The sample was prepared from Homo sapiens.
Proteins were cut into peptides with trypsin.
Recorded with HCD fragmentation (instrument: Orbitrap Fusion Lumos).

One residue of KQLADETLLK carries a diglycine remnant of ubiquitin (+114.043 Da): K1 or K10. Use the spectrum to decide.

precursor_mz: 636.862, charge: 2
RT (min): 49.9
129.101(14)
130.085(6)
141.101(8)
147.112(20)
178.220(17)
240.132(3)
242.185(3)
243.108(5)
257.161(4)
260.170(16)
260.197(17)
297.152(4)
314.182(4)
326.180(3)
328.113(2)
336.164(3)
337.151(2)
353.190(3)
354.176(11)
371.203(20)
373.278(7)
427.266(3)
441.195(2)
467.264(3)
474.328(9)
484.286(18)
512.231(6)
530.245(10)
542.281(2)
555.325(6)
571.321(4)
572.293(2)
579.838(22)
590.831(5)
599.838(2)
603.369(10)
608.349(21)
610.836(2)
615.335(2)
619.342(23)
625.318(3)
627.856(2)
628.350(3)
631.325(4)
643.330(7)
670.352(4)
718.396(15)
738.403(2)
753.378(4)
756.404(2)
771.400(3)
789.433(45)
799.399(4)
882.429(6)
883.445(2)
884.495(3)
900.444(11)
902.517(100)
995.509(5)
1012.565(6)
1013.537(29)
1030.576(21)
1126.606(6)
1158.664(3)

The observation of y7 at 789.433, y8 at 902.517 and y9 at 1030.576 is consistent with K1 and inconsistent with K10. The answer is K1, corresponding to K(gg)QLADETLLK.

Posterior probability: 0.99
Labelled peaks: {"y1-H2O": 129.101, "y1-NH3": 130.085, "y1": 147.112, "y2-H2O": 242.185, "y2": 260.197, "b2-H2O": 353.190, "b2-NH3": 354.176, "b2": 371.203, "y3": 373.278, "b3-NH3": 467.264, "y4": 474.328, "b3": 484.286, "b4": 555.325, "y5": 603.369, "p-H2O^2+": 627.856, "p-NH3^2+": 628.350, "b5": 670.352, "y6": 718.396, "a6": 771.400, "y7": 789.433, "b6": 799.399, "b7-H2O": 882.429, "b7": 900.444, "y8": 902.517, "b8-H2O": 995.509, "y9-H2O": 1012.565, "y9": 1030.576, "b9": 1126.606}